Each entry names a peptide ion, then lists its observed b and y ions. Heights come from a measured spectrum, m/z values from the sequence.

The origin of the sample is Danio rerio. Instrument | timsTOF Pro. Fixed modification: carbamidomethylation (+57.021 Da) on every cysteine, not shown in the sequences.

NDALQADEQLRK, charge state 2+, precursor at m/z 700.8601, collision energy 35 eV
m/z 230.077 intensidad 3 (b2)
m/z 301.114 intensidad 100 (b3)
m/z 303.214 intensidad 28 (y2)
m/z 414.198 intensidad 26 (b4)
m/z 416.298 intensidad 3 (y3)
m/z 542.257 intensidad 4 (b5)
m/z 544.357 intensidad 9 (y4)
m/z 613.294 intensidad 16 (b6)
m/z 673.399 intensidad 26 (y5)
m/z 728.321 intensidad 4 (b7)
m/z 788.426 intensidad 9 (y6)
m/z 857.364 intensidad 3 (b8)
m/z 859.463 intensidad 58 (y7)
m/z 987.522 intensidad 46 (y8)
m/z 1100.606 intensidad 8 (y9)
m/z 1171.643 intensidad 7 (y10)
m/z 1254.607 intensidad 3 (b11)

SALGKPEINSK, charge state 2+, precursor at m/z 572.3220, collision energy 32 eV
m/z 234.145 intensidad 11 (y2)
m/z 272.160 intensidad 9 (b3)
m/z 329.182 intensidad 13 (b4)
m/z 348.188 intensidad 15 (y3)
m/z 457.277 intensidad 8 (b5)
m/z 461.272 intensidad 16 (y4)
m/z 554.330 intensidad 6 (b6)
m/z 590.314 intensidad 9 (y5)
m/z 683.372 intensidad 9 (b7)
m/z 687.367 intensidad 100 (y6)
m/z 796.456 intensidad 4 (b8)
m/z 815.462 intensidad 9 (y7)
m/z 872.484 intensidad 27 (y8)
m/z 910.499 intensidad 12 (b9)
m/z 985.568 intensidad 7 (y9)
m/z 997.531 intensidad 6 (b10)
m/z 1056.605 intensidad 2 (y10)

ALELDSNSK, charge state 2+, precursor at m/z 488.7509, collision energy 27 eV
m/z 234.145 intensidad 10 (y2)
m/z 314.171 intensidad 25 (b3)
m/z 348.188 intensidad 31 (y3)
m/z 435.220 intensidad 36 (y4)
m/z 550.247 intensidad 40 (y5)
m/z 629.314 intensidad 4 (b6)
m/z 663.331 intensidad 40 (y6)
m/z 792.373 intensidad 100 (y7)
m/z 830.389 intensidad 4 (b8)
m/z 905.457 intensidad 16 (y8)